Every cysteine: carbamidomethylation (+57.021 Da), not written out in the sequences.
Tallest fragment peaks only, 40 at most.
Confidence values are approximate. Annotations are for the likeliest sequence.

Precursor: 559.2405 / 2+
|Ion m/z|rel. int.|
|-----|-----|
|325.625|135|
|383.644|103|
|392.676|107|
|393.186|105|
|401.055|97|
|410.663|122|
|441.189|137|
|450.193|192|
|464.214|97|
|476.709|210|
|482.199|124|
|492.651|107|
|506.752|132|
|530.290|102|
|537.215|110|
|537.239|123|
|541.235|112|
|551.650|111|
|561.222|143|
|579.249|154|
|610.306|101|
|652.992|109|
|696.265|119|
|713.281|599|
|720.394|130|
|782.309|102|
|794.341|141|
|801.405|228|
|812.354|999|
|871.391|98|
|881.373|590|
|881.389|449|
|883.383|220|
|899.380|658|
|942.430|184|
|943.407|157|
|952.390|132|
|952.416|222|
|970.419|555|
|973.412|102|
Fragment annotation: b9 at 812.354; b10 at 899.380; b8 at 713.281; b10-H2O at 881.373; b11 at 970.419; b11-H2O at 952.416; b11-H2O 2+ at 476.709; b10 2+ at 450.193; a11 at 942.430; y10 at 943.407; b9-H2O at 794.341; b10-H2O 2+ at 441.189; b6 at 541.235; a10 at 871.391
Top hit: SSGAHTGDVSAE (99%)
Chemical formula: C43H68N14O21 | Monoisotopic mass: 1116.4683 Da | Mass error: -1.7 ppm | Matched intensity: 58% | From protein: Triosephosphate isomerase (tpiA, Q9A733) | Taxon: Caulobacter vibrioides | Neutral mass: 1116.466 Da | Cleavage: one end was not made by the enzyme | Residues the ladder does not order: G3-T6, G7-D8

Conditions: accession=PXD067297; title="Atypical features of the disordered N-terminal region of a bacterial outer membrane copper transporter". Source species: Caulobacter vibrioides NA1000. Sample conditions: strain: NA1000; medium: PYE. Protein digestion was performed with trypsin. Run on timsTOF Pro.